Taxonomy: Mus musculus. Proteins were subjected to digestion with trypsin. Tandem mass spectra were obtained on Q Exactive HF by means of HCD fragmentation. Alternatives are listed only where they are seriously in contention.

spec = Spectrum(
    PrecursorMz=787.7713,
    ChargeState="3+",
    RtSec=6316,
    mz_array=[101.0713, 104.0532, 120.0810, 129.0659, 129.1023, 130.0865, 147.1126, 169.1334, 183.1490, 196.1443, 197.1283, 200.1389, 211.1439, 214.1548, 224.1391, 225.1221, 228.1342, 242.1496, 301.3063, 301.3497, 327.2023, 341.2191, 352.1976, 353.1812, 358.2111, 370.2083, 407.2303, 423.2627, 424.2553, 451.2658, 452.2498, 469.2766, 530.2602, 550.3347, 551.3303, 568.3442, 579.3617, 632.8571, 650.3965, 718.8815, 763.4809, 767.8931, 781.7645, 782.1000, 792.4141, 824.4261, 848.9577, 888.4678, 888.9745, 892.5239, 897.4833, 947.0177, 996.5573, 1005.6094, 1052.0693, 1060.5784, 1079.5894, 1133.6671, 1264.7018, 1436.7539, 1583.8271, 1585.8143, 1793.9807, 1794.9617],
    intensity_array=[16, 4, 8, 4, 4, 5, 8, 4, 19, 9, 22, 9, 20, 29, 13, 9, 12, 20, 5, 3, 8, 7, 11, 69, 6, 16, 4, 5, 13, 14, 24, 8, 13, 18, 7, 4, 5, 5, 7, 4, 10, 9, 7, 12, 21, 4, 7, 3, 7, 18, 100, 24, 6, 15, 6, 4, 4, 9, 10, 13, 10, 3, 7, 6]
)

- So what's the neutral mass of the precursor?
  M = (m/z − 1.00728) × 3 = 2360.292 Da.

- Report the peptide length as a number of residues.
  20 residues.

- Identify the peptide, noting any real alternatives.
  QLQVVPLFGDMQIELARYIK
Probability correct: 0.99

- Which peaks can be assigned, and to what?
  101.07 is a_1, 104.05 is Imm-M, 120.08 is Imm-F, 129.10 is y_1-H2O, 130.09 is y_1-NH3, 147.11 is y_1, 169.13 is internal-VP-CO, 183.15 is internal-PL-CO, 197.13 is internal-VP, 200.14 is internal-QV-CO, 211.14 is internal-PL, 214.15 is a_2, 224.14 is b_2-H2O, 225.12 is b_2-NH3, 228.13 is internal-QV, 242.15 is b_2, 327.20 is internal-QVV, 341.22 is internal-LQV, 352.20 is b_3-H2O, 353.18 is b_3-NH3, 358.21 is internal-PLF, 370.21 is b_3, 423.26 is y_3, 424.26 is internal-QVVP, 451.27 is b_4-H2O, 452.25 is b_4-NH3, 469.28 is b_4, 530.26 is internal-PLFGD, 550.33 is b_5-H2O, 568.34 is b_5, 579.36 is y_4, 632.86 is y_10 2+, 650.40 is y_5, 718.88 is y_12 2+, 763.48 is y_6, 781.76 is precursor-H2O 3+, 782.10 is precursor-NH3 3+, 792.41 is y_13 2+, 848.96 is y_14 2+, 888.97 is y_15-NH3 2+, 892.52 is y_7, 897.48 is y_15 2+, 947.02 is y_16 2+, 996.56 is y_17 2+, 1005.61 is y_8, 1052.07 is y_18-NH3 2+, 1060.58 is y_18 2+, 1079.59 is b_10-H2O, 1133.67 is y_9, 1264.70 is y_10, 1436.75 is y_12, 1583.83 is y_13